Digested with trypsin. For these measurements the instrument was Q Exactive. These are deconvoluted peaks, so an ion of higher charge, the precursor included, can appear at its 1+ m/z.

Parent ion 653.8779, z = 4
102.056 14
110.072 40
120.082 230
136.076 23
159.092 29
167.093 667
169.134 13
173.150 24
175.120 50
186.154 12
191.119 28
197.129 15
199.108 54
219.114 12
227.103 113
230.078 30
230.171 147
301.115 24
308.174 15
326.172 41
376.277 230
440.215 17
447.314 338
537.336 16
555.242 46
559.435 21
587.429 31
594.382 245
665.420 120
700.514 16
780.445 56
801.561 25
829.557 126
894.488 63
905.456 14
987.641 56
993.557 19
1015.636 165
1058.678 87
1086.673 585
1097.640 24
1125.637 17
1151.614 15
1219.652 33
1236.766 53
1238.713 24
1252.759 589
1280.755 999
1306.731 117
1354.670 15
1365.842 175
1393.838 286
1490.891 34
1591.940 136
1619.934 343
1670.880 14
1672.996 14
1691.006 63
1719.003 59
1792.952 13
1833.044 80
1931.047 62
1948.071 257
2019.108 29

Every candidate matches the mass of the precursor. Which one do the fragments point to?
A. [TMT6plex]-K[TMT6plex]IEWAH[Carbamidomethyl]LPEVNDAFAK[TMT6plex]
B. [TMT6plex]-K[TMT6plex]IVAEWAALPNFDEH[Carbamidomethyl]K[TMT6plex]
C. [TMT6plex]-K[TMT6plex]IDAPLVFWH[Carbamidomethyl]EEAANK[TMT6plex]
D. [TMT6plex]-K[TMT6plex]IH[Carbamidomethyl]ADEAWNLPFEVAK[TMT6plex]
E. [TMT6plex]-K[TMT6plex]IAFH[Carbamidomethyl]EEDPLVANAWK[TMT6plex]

Answer A: [TMT6plex]-K[TMT6plex]IEWAH[Carbamidomethyl]LPEVNDAFAK[TMT6plex].

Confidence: 0.90
Annotation:
102.056	immonium E
110.072	immonium H
120.082	immonium F
159.092	immonium W
191.119	AF-CO internal
199.108	PE-CO internal
219.114	AF internal
227.103	PE internal
230.078	ND internal
230.171	intact tag
301.115	NDA internal
308.174	H[Carbamidomethyl]L internal
326.172	PEV internal
376.277	y1
440.215	PEVN internal
447.314	y2
555.242	PEVND internal
559.435	a1
587.429	b1
594.382	y3
665.420	y4
700.514	b2
780.445	y5
801.561	a3
829.557	b3
894.488	y6
987.641	a4
993.557	y7
1015.636	b4
1058.678	a5
1086.673	b5
1219.652	y9
1252.759	a6
1280.755	b6
1365.842	a7
1393.838	b7
1490.891	b8
1591.940	a9
1619.934	b9
1691.006	a10
1719.003	b10
1833.044	b11
1931.047	b12-NH3
1948.071	b12
2019.108	b13